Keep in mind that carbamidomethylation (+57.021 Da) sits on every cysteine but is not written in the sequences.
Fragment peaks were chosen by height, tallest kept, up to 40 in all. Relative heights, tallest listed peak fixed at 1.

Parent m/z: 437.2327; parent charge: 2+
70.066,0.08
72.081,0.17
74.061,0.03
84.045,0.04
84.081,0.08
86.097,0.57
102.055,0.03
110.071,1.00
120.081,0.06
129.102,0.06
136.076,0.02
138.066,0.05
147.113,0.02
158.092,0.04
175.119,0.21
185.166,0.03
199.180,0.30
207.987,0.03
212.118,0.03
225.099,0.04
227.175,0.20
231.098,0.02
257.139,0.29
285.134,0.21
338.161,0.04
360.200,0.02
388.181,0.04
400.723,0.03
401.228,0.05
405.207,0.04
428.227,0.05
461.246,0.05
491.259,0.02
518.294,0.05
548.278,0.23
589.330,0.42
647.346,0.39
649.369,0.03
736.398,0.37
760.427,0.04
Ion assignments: 74.061: immonium T, 84.045: immonium E-H2O, 86.097: immonium L/I, 102.055: immonium E, 110.071: immonium H, 120.081: immonium F, 158.092: y1-NH3, 175.119: y1, 231.098: int(TE), 257.139: a2, 285.134: b2, 338.161: b3-H2O, 388.181: y3-NH3, 405.207: y3, 428.227: p-H2O(2+), 518.294: y4, 589.330: y5, 736.398: y6
Interpretation: HFALTER, 99%
PTMs: none
Chemical formula: C39H60N12O11
Matched intensity: 64%
Cleavages seen: 5 of 6
Protein match: Aminotransferase (RAM_12395, A0A9R0NUL8)
Position in protein: 135-141
Protein's organism: Amycolatopsis mediterranei
Precursor neutral mass: 872.451 Da

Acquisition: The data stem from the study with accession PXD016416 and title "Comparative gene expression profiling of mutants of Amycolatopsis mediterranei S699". The sample was prepared from Amycolatopsis mediterranei S699. Cells lysed in SDS/DTT buffer with heat-freeze cycles and bead beating, acetone/TCA precipitation, trypsin digestion (in-solution or in-gel), nanoLC C18 reversed-phase with data-dependent MS/MS on an Orbitrap. Experimental condition: material: cells. Enzyme: trypsin. Instrument: Q Exactive.